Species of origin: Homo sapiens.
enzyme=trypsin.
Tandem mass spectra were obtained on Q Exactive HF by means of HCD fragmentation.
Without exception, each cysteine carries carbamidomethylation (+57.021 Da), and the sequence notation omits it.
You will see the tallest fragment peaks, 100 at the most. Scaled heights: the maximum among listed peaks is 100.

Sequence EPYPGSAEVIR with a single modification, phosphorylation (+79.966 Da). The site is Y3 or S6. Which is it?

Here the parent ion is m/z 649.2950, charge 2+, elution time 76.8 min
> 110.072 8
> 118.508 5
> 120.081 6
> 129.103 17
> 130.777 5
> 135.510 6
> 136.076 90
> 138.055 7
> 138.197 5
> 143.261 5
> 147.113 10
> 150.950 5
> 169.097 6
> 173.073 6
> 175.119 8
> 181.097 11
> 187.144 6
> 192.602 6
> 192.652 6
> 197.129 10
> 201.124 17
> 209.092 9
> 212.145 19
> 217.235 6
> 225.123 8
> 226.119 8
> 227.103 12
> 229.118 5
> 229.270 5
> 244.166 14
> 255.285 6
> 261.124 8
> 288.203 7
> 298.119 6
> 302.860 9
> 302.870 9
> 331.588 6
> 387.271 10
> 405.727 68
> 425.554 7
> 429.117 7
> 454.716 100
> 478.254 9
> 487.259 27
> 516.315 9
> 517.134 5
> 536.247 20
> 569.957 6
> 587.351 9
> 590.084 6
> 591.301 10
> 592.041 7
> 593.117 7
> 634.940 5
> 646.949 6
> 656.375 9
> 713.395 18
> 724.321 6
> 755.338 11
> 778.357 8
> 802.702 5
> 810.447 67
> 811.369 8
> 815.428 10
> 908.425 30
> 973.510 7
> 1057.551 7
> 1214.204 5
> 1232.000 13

What is seen for y8^2 at 454.716, y7 at 811.369 and y8 at 908.425 fits S6 and does not fit Y3. S6 is the modified position, so the peptide reads EPYPGS[+79.9663]AEVIR.

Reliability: 99%
Interpreted peaks: 136.08 imm. Y, 175.12 y1, 201.12 int. EV-CO, 209.09 b2-H2O, 227.10 b2, 229.12 int. EV, 261.12 int. PY, 288.20 y2, 387.27 y3, 405.73 y8-H3PO4^2, 454.72 y8^2, 487.26 y9-H3PO4^2, 516.32 y4, 536.25 y9^2, 587.35 y5, 656.38 y6-H3PO4, 713.40 y7-H3PO4, 810.45 y8-H3PO4, 811.37 y7, 908.43 y8, 973.51 y9-H3PO4